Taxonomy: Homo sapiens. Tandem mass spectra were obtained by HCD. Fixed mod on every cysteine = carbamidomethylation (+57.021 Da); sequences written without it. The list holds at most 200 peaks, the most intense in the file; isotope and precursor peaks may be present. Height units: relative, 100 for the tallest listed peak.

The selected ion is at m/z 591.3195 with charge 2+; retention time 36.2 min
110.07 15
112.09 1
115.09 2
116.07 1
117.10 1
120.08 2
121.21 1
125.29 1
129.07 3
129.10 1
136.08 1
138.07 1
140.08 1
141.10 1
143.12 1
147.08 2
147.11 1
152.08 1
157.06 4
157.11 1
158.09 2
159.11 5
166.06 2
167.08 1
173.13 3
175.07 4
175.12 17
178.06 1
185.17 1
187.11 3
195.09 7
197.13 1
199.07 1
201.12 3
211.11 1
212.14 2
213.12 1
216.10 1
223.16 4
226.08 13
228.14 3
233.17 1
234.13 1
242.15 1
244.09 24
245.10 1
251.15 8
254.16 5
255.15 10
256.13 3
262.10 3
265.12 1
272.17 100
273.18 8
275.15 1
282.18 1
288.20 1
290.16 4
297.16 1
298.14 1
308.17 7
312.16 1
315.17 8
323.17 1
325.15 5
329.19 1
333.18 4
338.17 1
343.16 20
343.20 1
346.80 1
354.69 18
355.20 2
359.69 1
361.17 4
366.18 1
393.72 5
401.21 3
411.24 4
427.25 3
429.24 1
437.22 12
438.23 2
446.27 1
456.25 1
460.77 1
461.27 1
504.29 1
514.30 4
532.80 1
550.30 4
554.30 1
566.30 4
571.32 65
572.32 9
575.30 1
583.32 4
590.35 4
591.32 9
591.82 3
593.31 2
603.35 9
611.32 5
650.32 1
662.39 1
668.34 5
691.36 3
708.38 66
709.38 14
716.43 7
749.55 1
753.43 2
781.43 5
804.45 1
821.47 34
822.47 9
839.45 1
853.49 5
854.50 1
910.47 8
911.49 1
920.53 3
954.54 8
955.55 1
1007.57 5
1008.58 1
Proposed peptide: SSSVLHGIEPR, 0.99
Theoretical neutral mass: 1180.6200 Da
Explained intensity: 79%
From protein: Serine/threonine-protein phosphatase 6 regulatory subunit 2 (PPP6R2, O75170)
Residues: 301-311
Species: Homo sapiens
Neutral mass: 1180.624 Da
Fragment annotation: 272.17 -> y2, 708.38 -> y6, 571.32 -> y5, 821.47 -> y7, 244.09 -> b3-H2O, 343.16 -> b4-H2O, 354.69 -> y6++, 175.12 -> y1, 110.07 -> imm H, 709.38 -> y6 13C, 437.22 -> internal HGIE, 255.15 -> y2-NH3, 591.32 -> parent++, 572.32 -> y5 13C, 822.47 -> y7 13C, 273.18 -> y2 13C, 910.47 -> b9, 251.15 -> internal LH, 308.17 -> internal LHG, 195.09 -> internal HG, 668.34 -> b7, 611.32 -> b6, 159.11 -> internal SV-CO, 781.43 -> b8, 1007.57 -> y9, 254.16 -> y2-H2O, 361.17 -> b4, 175.07 -> b2, 514.30 -> y4, 157.06 -> b2-H2O, 333.18 -> a4, 411.24 -> y7++, 583.32 -> a6, 223.16 -> internal LH-CO, 401.21 -> y3, 691.36 -> y6-NH3, 187.11 -> internal SV, 591.82 -> parent++ 13C, 262.10 -> b3, 920.53 -> y8, 158.09 -> y1-NH3, 593.31 -> b6-H2O, 147.08 -> a2, 355.20 -> y6++ 13C, 753.43 -> a8, 504.29 -> y9++, 650.32 -> b7-H2O, 297.16 -> b6-H2O++, 456.25 -> b5-H2O, 157.11 -> y1-H2O, 804.45 -> y7-NH3, 554.30 -> y5-NH3, 112.09 -> imm R-NH3, 460.77 -> y8++, 461.27 -> y8++ 13C, 245.10 -> b3-H2O 13C
Likely also present: VQTHISEVIR (2+, m/z 591.34): 228.14 -> b2, 288.20 -> y2, 603.35 -> y5, 716.43 -> y6, 853.49 -> y7, 954.54 -> y8